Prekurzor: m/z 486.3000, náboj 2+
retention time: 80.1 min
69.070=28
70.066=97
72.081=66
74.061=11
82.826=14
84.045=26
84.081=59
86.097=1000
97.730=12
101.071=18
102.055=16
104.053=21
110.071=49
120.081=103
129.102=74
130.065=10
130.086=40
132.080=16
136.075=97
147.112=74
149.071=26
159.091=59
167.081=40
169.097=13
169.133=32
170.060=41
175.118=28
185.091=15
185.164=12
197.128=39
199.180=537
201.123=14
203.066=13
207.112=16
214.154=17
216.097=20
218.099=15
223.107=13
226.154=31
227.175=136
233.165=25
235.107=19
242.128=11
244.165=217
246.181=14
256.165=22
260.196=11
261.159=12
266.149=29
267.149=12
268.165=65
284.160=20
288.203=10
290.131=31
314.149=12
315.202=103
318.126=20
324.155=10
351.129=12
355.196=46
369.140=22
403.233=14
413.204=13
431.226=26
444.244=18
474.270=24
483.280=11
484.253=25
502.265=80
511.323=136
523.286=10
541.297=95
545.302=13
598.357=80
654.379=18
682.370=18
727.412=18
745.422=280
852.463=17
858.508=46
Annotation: {"y1": 147.112, "y2": 244.165, "y3": 315.202, "y5": 511.323, "y5(2+)": 256.165, "y6": 598.357, "y7": 745.422, "y8": 858.508, "b2": 227.175, "y1-H2O": 129.102, "y1-NH3": 130.086, "y2-H2O": 226.154, "y7-H2O": 727.412, "a2": 199.180, "internal-SP-H2O": 167.081, "internal-AP": 169.097, "internal-PV-CO": 169.133, "internal-SP": 185.091, "internal-PV": 197.128, "internal-FS-CO": 207.112, "internal-IF-CO": 233.165, "internal-FS": 235.107, "internal-IF": 261.159, "internal-SPV-H2O": 266.149, "internal-PVA": 268.165, "internal-SPV": 284.160, "internal-SPVA": 355.196, "internal-FSPV": 431.226, "imm. P": 70.066, "imm. V": 72.081, "imm. K-NH3": 84.081, "imm. L/I": 86.097, "imm. F": 120.081}
Best match: IIFSPVAPK
Match confidence: 99%
Not ruled out: nothing close
Formula: C48H78N10O11
Calculated mass: 970.5852 Da
Precursor error: +0.3 ppm
Matched intensity: 76%
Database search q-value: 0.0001
Source protein: UDP-N-acetylglucosamine--peptide N-acetylglucosaminyltransferase 110 kDa subunit (Ogt, Q8CGY8)
Residues: 900-908
Organism: Mus musculus

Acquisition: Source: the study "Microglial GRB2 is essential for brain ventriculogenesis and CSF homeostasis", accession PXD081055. The sample is from Mus musculus. Whole brain lysed in RIPA, reduced, alkylated, chloroform/methanol precipitated, LysC/trypsin digested, C18 desalted; nanoLC (nanoACQUITY C18, 180 min gradient) on Q Exactive Plus, data-dependent top-20 HCD, label-free quantification. The sample: material: whole brain; genotype: wild type (Grb2 fl/fl control). Enzyme: trypsin. The peptide ions were fragmented by HCD; the mass spectrometer was Q Exactive Plus.